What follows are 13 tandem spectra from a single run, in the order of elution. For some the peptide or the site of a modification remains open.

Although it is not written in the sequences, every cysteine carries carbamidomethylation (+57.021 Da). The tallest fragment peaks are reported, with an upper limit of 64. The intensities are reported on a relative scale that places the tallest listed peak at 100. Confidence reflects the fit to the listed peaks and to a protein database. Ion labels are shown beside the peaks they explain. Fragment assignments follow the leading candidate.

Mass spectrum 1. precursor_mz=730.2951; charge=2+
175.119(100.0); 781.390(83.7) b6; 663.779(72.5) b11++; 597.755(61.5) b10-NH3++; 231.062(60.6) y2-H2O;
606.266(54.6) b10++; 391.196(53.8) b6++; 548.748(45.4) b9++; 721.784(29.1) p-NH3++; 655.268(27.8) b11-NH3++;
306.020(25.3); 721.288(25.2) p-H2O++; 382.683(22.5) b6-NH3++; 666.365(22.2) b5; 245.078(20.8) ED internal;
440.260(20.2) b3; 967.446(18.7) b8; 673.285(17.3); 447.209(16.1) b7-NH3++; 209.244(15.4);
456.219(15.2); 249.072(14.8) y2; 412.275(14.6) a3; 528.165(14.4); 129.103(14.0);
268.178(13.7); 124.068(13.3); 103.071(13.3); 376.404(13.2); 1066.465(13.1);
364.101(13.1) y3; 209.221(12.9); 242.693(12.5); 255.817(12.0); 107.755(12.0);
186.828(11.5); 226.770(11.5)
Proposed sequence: [+26.0157]-KREPEDEGEDDD [leaning]
Measured neutral mass: 1458.576 Da

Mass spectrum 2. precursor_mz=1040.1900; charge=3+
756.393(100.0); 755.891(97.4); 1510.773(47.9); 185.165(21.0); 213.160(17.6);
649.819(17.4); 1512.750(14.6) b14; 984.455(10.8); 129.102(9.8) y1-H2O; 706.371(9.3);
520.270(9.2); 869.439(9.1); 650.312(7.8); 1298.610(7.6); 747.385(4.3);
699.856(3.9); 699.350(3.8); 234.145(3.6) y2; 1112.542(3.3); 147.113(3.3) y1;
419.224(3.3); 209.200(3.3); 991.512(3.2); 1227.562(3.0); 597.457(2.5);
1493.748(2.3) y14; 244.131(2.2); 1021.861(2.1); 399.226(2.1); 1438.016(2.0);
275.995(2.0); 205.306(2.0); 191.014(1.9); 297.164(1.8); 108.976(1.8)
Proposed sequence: TSIKIPALSHGDYEITINSLHDFGSSTSK [doubtful]; alternatively CPVICFNAKDFVRIVLQFFGNDGSWK selected as M+1 [doubtful]
More than one peptide fits the precursor and some of the fragments.
Measured neutral mass: 3117.548 Da

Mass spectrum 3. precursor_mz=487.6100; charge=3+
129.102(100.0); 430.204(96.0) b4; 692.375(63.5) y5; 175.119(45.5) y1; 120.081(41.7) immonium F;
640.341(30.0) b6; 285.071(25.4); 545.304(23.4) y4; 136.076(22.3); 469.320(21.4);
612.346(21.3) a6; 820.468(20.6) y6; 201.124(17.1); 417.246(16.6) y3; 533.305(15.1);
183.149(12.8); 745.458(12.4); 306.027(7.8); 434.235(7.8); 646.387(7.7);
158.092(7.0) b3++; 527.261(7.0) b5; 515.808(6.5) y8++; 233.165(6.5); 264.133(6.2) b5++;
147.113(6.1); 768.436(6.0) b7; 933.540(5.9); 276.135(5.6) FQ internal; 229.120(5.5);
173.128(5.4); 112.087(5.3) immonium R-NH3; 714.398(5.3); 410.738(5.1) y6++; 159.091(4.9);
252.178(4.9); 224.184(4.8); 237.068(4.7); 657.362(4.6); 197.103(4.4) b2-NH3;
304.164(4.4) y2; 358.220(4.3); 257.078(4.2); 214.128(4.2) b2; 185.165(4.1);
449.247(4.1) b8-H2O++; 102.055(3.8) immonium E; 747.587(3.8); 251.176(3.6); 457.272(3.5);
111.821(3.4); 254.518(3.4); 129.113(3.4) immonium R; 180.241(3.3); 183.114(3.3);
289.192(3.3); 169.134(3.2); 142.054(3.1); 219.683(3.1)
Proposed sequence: GRTDPLKFQIER selected as M+1 [confident]
Mods: none
Bonds covered: 10 of 11
Measured neutral mass: 1459.808 Da (M+1 peak)
Residues whose order the peaks leave open: G1-R2

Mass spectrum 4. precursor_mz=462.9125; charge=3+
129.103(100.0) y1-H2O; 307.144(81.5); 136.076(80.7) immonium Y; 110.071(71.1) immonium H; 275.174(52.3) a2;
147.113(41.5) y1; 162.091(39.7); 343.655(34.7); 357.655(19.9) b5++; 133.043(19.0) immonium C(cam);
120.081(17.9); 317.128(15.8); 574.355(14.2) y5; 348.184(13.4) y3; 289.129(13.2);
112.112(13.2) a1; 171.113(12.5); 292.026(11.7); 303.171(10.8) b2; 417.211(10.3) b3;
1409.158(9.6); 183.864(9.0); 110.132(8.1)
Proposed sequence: [+26.0157]-IYNCHVLLNSK [fairly confident]
Mods: an acetaldehyde adduct on the N-terminus
Bonds covered: 6 of 10
Measured neutral mass: 1385.716 Da
Residues whose order the peaks leave open: I1-Y2, C4-H5, N9-S10

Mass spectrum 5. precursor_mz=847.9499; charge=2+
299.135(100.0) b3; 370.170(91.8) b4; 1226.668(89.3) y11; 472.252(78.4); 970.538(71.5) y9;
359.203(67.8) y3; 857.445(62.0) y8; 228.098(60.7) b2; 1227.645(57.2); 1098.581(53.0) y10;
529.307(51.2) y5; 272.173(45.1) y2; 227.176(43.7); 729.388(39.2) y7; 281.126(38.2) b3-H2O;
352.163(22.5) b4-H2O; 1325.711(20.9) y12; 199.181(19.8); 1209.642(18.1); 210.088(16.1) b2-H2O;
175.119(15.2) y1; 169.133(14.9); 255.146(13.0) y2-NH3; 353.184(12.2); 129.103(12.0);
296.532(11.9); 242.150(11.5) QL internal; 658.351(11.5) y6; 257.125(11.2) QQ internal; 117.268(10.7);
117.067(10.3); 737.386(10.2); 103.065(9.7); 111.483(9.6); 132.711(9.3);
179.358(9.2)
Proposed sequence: [+42.0106]-GQAAVQQLQAEGLSPR [leaning]
Measured neutral mass: 1693.885 Da

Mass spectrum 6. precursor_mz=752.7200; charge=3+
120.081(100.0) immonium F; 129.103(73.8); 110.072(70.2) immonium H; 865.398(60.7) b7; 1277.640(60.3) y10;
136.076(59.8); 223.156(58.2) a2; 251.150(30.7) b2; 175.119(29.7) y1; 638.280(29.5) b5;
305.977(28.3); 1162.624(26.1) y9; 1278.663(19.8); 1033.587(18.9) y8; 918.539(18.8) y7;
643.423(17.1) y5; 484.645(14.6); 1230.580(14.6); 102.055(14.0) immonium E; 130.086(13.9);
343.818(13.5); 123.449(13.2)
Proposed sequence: HIEEENLIDEDFQNLKLR selected as M+1 [confident]
Mods: none
Bonds covered: 9 of 17
Measured neutral mass: 2255.138 Da (M+1 peak)
Residues whose order the peaks leave open: H1-I2, N6-L7, F12-Q13, N14-L17

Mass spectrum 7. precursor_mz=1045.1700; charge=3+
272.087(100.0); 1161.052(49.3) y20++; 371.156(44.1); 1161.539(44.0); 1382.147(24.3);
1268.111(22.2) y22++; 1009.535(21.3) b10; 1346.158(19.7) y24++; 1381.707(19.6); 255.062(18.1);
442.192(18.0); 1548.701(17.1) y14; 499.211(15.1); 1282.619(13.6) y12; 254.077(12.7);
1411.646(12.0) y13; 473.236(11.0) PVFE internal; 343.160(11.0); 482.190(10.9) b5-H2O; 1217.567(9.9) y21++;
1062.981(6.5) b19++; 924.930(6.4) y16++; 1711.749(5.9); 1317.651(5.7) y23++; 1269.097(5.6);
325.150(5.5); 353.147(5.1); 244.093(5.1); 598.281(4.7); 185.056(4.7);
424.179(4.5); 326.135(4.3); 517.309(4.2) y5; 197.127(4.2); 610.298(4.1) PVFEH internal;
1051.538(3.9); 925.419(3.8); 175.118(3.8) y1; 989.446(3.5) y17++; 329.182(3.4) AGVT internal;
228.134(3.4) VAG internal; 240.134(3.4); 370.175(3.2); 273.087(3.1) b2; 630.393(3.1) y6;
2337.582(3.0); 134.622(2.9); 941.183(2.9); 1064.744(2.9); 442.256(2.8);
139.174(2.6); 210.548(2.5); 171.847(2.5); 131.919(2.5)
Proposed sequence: [+43.0058]-DNVAGVTLPVFEHYHEGTDSYELTGLAR [tentative]
Measured neutral mass: 3132.488 Da

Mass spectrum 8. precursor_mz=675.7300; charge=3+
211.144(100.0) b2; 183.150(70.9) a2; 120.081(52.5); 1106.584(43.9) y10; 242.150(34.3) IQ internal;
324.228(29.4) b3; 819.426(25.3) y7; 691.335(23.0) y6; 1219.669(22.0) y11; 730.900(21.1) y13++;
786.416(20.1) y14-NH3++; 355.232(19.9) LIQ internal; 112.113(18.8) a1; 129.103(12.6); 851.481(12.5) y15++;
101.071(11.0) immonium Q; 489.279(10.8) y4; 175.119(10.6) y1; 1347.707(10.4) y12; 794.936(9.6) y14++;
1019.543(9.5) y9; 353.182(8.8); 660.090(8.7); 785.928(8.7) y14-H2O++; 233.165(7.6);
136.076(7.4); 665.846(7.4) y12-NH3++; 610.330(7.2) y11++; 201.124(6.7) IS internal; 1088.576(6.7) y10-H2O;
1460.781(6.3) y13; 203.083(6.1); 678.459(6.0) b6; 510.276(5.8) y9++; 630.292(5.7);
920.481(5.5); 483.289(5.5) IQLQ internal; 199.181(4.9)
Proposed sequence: [+26.0157]-LALIQLQISSIKSDNVTR [fairly confident]
Mods: an acetaldehyde adduct on the N-terminus
Bonds covered: 12 of 17
Measured neutral mass: 2024.168 Da
Residues whose order the peaks leave open: L1-A2, S10-I11, S13-D14, N15-T17

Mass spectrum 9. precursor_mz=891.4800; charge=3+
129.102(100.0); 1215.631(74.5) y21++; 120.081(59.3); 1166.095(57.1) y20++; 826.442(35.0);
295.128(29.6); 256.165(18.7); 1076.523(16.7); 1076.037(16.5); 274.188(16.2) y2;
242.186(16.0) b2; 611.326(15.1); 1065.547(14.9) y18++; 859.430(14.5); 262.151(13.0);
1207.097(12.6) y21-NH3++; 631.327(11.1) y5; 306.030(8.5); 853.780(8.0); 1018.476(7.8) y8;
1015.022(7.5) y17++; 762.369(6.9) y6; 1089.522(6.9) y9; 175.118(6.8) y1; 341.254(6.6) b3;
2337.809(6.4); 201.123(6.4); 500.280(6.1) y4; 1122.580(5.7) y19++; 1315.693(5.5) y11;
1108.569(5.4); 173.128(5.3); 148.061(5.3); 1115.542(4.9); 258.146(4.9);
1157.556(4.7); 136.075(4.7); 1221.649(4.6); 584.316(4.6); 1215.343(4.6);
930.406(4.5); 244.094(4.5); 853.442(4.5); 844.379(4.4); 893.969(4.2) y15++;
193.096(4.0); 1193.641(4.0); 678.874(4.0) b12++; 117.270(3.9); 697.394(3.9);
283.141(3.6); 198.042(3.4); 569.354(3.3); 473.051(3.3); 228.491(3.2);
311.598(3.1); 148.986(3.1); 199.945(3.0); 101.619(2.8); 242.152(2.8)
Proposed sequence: IKVSNTLESRLDLIAQQMMPEVR selected as M+1 [confident]
Mods: none
Bonds covered: 14 of 22
Measured neutral mass: 2671.418 Da (M+1 peak)
Residues whose order the peaks leave open: I1-K2, L7-E8, S9-D12, P20-E21

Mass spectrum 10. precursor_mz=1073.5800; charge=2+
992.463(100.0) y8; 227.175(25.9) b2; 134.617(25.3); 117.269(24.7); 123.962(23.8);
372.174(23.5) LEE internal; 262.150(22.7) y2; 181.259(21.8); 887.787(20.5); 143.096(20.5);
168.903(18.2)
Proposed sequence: ILEEIDTLILPENFKDSR selected as M+1 [tentative]
Measured neutral mass: 2145.145 Da (M+1 peak)

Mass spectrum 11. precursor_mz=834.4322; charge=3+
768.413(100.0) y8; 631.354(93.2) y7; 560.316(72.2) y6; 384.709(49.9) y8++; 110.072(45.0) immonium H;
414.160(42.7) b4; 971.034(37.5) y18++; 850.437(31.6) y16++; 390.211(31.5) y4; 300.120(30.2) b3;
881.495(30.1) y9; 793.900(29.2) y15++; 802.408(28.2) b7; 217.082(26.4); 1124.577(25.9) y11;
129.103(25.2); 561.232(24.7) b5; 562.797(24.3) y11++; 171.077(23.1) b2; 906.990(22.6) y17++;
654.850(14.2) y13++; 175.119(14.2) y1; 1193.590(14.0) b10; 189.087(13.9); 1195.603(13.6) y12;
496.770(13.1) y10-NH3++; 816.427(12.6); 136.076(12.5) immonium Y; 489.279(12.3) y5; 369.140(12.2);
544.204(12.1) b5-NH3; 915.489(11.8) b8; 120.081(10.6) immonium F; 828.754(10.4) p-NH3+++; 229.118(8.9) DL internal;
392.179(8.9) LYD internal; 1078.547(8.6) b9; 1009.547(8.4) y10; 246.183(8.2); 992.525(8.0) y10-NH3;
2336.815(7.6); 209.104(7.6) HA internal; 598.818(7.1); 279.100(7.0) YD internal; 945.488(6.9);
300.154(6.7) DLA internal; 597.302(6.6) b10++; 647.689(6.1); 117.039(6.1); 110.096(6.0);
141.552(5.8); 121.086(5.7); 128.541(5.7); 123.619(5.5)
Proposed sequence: [+26.0157]-SGENFKLLYDLADQLHAAVGASR [fairly confident]
Mods: an acetaldehyde adduct on the N-terminus
Bonds covered: 19 of 22
Measured neutral mass: 2500.275 Da
Residues whose order the peaks leave open: S1-G2, G20-S22

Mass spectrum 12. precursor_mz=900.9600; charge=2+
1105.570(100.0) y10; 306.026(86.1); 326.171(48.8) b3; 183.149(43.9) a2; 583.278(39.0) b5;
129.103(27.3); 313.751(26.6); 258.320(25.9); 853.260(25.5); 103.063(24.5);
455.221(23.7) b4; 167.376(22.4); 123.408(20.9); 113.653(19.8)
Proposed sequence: [+26.0157]-LADEQLSSVIQDMAVR [tentative]
Measured neutral mass: 1799.905 Da

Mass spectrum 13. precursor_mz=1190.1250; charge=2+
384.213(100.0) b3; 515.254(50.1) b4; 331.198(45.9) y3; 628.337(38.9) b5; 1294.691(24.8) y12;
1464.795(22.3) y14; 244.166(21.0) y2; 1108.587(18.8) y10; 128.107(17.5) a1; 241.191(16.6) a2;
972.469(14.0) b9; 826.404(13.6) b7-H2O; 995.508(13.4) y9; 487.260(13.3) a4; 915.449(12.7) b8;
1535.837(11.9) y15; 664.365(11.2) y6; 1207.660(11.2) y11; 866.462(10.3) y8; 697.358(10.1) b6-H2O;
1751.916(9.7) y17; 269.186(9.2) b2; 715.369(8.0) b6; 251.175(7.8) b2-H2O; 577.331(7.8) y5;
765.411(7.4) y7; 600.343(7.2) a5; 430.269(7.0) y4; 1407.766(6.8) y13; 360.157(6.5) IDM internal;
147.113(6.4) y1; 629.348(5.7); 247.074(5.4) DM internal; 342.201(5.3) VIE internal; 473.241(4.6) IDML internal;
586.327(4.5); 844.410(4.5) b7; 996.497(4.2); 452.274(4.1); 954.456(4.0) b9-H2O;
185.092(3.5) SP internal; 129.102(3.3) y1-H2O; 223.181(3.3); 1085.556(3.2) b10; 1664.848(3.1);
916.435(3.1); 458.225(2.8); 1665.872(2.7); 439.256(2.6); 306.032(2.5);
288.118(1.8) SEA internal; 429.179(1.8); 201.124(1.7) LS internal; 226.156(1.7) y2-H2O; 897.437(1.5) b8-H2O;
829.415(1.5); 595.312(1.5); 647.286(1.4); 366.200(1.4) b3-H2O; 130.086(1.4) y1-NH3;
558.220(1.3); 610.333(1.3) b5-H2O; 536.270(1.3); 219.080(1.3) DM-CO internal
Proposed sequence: [+42.0106]-LIDMLSEAGLSVIETTSFVSPK [fairly confident]
Mods: acetylation on the N-terminus
Bonds covered: 20 of 21
Measured neutral mass: 2378.235 Da
Residues whose order the peaks leave open: L1-I2

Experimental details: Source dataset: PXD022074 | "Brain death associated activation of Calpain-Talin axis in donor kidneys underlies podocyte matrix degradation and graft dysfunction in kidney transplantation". The biological source of the sample is Homo sapiens. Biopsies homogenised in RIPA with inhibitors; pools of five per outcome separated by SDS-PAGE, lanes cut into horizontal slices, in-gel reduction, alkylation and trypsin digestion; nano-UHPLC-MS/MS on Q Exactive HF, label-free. Protease used: trypsin. Which instrument? Q Exactive HF.